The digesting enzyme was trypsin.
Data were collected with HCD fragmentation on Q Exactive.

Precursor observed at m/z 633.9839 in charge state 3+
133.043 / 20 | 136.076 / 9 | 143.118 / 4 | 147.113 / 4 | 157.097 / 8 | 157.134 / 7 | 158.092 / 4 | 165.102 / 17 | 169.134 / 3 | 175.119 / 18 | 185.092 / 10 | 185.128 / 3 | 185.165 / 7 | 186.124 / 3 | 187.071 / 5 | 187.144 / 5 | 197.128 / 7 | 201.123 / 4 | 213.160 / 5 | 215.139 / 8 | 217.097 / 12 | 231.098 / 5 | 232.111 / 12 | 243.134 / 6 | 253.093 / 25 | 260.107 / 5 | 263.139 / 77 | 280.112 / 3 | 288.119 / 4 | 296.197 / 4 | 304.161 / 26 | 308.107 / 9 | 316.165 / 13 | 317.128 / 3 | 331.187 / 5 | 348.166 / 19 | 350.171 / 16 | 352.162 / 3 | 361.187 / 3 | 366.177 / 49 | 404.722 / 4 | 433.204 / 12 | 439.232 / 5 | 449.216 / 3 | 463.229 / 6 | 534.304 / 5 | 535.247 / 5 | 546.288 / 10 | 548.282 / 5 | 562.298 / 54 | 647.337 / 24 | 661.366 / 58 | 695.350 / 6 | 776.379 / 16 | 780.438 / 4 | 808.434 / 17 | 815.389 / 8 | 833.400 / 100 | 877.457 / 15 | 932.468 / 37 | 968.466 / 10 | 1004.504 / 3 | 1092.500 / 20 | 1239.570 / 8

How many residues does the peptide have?
16 amino acid residues.

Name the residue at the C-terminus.
Arginine, R.

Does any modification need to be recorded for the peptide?
Yes (carbamidomethylation on C8).

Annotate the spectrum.
y7 at 833.400, b6 at 661.366, b5 at 562.298, b3 at 366.177, y8 at 932.468, y2 at 304.161, b2 at 253.093, y5 at 647.337, y9 at 1092.500, imm(C(cam)) at 133.043, b3-18 at 348.166, y1 at 175.119, b7 at 808.434, y6 at 776.379, internal-C[+57.0215]V-28 at 232.111, y3 at 433.204, y4 at 546.288, b8 at 968.466, internal-FC[+57.0215] at 308.107, y7-18 at 815.389, internal-TL at 215.139, y10 at 1239.570, internal-VG at 157.097, internal-PV at 197.128, b4 at 463.229, internal-LE at 243.134, b6(2+) at 331.187, a5 at 534.304, internal-GE at 187.071, internal-ET at 231.098, internal-C[+57.0215]V at 260.107, internal-TL-28 at 187.144, a7 at 780.438, y1-17 at 158.092, internal-GET at 288.119, b7(2+) at 404.722, internal-PVV at 296.197, internal-PV-28 at 169.134, internal-FC[+57.0215]-28 at 280.112, internal-C[+57.0215]VG at 317.128

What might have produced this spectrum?
HDIPVVFC[+57.0215]VGETLEER
Probability: 99%

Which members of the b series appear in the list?
b2, b3, b4, b5, b6, b7 and b8.

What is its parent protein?
Triosephosphate isomerase (tpiA, B5Y8I1, Coprothermobacter proteolyticus), residues 116 to 131.